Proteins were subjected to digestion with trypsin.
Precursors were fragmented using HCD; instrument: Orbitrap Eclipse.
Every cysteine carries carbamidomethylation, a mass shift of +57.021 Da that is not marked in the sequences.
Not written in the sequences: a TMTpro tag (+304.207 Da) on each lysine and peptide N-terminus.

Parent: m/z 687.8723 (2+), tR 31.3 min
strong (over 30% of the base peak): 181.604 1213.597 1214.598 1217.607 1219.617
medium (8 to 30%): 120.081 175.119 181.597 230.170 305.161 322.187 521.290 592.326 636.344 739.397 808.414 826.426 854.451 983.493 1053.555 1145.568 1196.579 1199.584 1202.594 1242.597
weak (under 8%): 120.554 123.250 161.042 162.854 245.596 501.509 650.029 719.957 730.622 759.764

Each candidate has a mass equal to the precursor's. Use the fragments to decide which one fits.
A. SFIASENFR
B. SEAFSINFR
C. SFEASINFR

Result: B, SEAFSINFR.

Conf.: 0.99
Ion assignments: 120.08 (F immonium) | 175.12 (y(1)) | 305.16 (y(2)-NH3) | 322.19 (y(2)) | 521.29 (b(2)) | 592.33 (b(3)) | 636.34 (y(5)) | 739.40 (b(4)) | 808.41 (b(5)-H2O) | 826.43 (b(5)) | 854.45 (y(7)) | 983.49 (y(8)) | 1053.56 (b(7))